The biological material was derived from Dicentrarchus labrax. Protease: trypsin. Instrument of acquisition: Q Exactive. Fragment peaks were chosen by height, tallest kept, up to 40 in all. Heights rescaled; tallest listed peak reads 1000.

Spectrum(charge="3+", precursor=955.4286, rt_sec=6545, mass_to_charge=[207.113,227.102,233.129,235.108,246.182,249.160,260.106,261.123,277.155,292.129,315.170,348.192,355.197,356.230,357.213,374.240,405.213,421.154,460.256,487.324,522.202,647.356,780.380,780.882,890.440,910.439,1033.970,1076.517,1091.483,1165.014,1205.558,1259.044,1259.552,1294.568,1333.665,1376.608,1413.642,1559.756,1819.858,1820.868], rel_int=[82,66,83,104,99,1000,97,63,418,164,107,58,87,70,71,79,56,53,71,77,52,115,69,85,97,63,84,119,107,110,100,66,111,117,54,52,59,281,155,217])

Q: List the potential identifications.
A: IYAGMFDSC[Carbamidomethyl]PYPEKEWNEC[Carbamidomethyl]LQVK
Probability correct: 0.99
Competing matches: none found

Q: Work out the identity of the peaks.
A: 246.18: y(2)+, 374.24: y(3)+, 487.32: y(4)+, 647.36: y(5)+, 890.44: y(7)+, 1076.52: y(8)+, 1205.56: y(9)+, 1333.67: y(10)+, 1559.76: y(12)+, 780.38: y(12)++, 1819.86: y(14)+, 910.44: y(14)++, 1033.97: y(16)++, 1091.48: y(17)++, 1165.01: y(18)++, 1259.04: y(20)++, 1294.57: y(21)++, 277.16: b(2)+, 348.19: b(3)+, 405.21: b(4)+, 356.23: y(3)-H2O+, 357.21: y(3)-NH3+, 249.16: a(2)+, 207.11: internal YA-CO, 227.10: internal PE, 233.13: internal PY-CO, 235.11: internal YA, 260.11: internal AGM, 261.12: internal PY, 292.13: internal YAG, 355.20: internal PEK, 421.15: internal C[Carbamidomethyl]PY, 780.88: y(12)++ isotope, 1259.55: y(20)++ isotope, 1820.87: y(14)+ isotope

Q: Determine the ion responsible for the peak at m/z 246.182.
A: m/z 246.182 represents y(2)+, namely the last 2 residues (VK), charge 1+.